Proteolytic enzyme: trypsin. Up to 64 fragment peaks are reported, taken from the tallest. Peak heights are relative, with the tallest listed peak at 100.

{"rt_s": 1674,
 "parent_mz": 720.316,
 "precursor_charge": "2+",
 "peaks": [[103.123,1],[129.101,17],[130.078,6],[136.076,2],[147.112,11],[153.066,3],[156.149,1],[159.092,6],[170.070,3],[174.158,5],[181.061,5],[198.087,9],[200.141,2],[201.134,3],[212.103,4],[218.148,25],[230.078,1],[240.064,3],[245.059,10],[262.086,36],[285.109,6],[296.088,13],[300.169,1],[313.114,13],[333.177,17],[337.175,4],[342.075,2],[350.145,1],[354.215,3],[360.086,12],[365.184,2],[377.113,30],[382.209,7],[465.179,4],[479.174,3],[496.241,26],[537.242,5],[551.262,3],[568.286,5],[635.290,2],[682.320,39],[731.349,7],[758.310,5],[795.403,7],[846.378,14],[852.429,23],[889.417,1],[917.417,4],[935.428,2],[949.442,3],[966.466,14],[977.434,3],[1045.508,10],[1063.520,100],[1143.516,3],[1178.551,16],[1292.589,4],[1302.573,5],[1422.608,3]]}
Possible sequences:
#1 M[+15.9949]NDPNGLWYDAK - 0.99
Modifications: oxidation on M1
Chemical formula: C63H90N16O21S
Monoisotopic mass: 1438.6187 Da
Share of listed intensity explained: 81%
Backbone bonds with an ion: 11 of 11
Observed mass: 1438.617 Da
Specificity: one end was not made by the enzyme
Stretches of unproven order: none
Marked peaks:
- 1063.520: y9+
- 682.320: y5+
- 262.086: b2+
- 377.113: b3+
- 496.241: y4+
- 218.148: y2+
- 852.429: y7+
- 333.177: y3+
- 129.101: y1-H2O+
- 1178.551: y10+
- 966.466: y8+
- 313.114: b3-CH4SO+
- 360.086: b3-NH3+
- 147.112: y1+
- 245.059: b2-NH3+
- 1045.508: y9-H2O+
- 198.087: b2-CH4SO+
- 731.349: int(PNGLWY)
- 382.209: int(PNGL)
- 795.403: y6+
- 159.092: imm W
- 568.286: int(PNGLW)
- 758.310: b7+
- 465.179: int(WYD)
- 1292.589: y11+
- 212.103: int(PN)
- 949.442: y8-NH3+
- 200.141: y2-H2O+
- 136.076: imm Y
- 300.169: int(LW)
- 230.078: int(ND)